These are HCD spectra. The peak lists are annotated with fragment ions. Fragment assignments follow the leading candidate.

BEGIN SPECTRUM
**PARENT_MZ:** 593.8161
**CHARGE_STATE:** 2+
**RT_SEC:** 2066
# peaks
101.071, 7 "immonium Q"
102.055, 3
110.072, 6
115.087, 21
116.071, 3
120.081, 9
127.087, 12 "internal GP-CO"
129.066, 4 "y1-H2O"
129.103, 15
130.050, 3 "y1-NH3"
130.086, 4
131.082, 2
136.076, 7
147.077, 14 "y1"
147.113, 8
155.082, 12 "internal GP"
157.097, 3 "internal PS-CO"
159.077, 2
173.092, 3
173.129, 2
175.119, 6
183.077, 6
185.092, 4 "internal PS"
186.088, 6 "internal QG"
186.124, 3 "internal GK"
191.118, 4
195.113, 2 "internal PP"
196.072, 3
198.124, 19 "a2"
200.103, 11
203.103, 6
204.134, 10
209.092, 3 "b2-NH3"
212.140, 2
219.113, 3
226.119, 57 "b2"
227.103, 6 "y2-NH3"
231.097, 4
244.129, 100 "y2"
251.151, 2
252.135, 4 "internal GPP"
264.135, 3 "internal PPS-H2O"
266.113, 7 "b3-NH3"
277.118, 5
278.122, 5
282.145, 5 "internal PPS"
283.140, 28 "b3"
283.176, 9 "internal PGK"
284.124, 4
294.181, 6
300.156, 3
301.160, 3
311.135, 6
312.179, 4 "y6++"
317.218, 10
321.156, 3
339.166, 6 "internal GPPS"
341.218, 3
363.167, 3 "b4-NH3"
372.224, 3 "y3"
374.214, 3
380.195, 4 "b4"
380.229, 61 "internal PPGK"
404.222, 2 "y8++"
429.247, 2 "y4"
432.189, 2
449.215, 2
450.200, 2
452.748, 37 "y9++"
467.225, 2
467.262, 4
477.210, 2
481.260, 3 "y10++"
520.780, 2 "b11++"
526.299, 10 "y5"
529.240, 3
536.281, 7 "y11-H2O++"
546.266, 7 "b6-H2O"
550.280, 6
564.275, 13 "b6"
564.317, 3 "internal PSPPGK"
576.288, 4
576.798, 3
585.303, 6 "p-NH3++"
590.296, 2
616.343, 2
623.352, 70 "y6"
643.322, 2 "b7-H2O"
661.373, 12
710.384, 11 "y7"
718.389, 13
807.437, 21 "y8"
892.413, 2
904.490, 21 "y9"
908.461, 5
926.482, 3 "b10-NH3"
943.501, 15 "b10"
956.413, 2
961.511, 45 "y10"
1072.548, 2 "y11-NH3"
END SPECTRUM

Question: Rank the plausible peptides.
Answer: PQGPPSPPGKPQ
Probability correct: 99%

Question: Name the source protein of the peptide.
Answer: Basic salivary proline-rich protein 2 (PRB2, P02812), residues 47 to 58.

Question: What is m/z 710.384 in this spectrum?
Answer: mz=710.384; ion=y7; description=the last 7 residues (SPPGKPQ), charge 1+